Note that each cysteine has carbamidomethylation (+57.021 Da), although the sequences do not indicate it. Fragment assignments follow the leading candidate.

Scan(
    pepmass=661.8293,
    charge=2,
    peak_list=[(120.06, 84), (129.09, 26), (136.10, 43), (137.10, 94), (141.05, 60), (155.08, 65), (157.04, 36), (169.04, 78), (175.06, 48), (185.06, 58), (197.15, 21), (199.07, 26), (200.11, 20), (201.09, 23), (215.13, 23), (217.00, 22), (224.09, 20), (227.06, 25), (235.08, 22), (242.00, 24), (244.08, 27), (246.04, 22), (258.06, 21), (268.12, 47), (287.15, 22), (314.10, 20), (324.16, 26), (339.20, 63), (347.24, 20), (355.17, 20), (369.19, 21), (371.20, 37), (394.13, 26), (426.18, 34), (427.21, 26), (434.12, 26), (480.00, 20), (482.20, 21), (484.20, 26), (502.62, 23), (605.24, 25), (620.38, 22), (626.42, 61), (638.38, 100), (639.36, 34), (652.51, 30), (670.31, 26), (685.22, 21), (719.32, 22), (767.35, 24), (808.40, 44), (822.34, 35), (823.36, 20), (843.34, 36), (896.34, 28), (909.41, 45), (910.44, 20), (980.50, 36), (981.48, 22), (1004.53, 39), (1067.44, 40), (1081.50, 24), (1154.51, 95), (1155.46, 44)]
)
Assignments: y1 +K(+8) (155.08), y2 +L (268.12), y5 +PCL (638.38), y6 +E (767.35), y7 +E (896.34), y9 +GN (1067.44), y10 +S (1154.51), y11(2+) +P (626.42), b2 +AP (169.04), b7 (685.22), y1-18 (137.10), y5-18 (620.38), a2 (141.05), p-18(2+) (652.51), y5 13C (639.36), y10 13C (1155.46)
Candidate peptides:
1) APSGNEEPCLLK(+8) (very high)
Molecular formula: C49[13C]6H91N13[15N]2O20S
Error: +1.0 ppm
Bonds covered: 8 of 11
Taxon: Homo sapiens
Stretches of unproven order: G4-N5, P8-L10

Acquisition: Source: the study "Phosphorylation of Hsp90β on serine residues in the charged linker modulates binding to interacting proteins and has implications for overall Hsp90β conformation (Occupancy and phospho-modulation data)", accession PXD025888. Species of origin: Homo sapiens. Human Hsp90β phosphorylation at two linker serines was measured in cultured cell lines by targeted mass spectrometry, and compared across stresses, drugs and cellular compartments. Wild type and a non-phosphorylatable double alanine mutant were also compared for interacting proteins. Acquired on Orbitrap Fusion. Fragment m/z values are accurate only to about 0.5.